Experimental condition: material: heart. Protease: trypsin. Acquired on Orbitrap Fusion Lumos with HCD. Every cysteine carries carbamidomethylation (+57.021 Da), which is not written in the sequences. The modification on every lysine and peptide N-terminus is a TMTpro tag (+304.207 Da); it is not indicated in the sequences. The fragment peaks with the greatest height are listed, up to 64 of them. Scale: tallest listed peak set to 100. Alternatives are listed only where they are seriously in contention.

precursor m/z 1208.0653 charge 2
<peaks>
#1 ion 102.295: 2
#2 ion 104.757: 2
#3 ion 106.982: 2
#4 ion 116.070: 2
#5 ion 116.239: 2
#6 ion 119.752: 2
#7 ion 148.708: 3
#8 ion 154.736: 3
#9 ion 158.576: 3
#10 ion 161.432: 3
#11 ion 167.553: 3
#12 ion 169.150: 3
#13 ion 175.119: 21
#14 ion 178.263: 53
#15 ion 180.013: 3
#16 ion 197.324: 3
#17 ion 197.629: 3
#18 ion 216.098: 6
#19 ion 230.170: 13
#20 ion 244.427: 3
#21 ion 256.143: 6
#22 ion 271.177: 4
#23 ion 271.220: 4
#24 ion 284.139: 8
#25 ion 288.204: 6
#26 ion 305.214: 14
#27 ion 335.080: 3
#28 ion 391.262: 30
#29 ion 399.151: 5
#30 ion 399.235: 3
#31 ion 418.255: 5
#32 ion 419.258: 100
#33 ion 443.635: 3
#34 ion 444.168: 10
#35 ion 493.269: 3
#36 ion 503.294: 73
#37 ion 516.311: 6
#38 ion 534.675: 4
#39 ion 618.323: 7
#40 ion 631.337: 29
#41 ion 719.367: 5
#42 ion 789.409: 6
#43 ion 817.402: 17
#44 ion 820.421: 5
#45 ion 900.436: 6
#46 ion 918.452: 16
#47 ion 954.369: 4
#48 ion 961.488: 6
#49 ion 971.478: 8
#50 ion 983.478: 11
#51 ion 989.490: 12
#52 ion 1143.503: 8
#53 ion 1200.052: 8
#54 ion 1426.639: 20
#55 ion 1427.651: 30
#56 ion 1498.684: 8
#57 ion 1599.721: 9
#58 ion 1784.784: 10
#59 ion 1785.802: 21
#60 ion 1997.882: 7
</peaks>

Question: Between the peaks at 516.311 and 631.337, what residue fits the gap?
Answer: The gap equals 115.026 and corresponds to aspartate (D), which has a residue mass of 115.027.

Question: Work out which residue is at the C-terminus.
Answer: Arginine, written R.

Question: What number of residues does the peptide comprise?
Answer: Number of residues: 18.

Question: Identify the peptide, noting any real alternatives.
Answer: NPDGETAPWCYTTDSQLR, 0.99

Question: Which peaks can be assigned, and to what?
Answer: y1 (175.119), y2 (288.204), y4 (503.294), y5 (618.323), y6 (719.367), y7 (820.421), y8 (983.478), y9 (1143.503), y11 (1426.639), y15 (1784.784), b1 (419.258), b2 (516.311), b3 (631.337), b5 (817.402), b6 (918.452), b7 (989.490), y2-NH3 (271.177), y3-NH3 (399.235), b6-H2O (900.436), b7-H2O (971.478), a1 (391.262), a5 (789.409), a7 (961.488), int(SQ) (216.098), int(PW-CO) (256.143), int(PW) (284.139), int(PDGE) (399.151), int(PWC) (444.168), cleaved tag (305.214), y11 iso1 (1427.651), y15 iso1 (1785.802)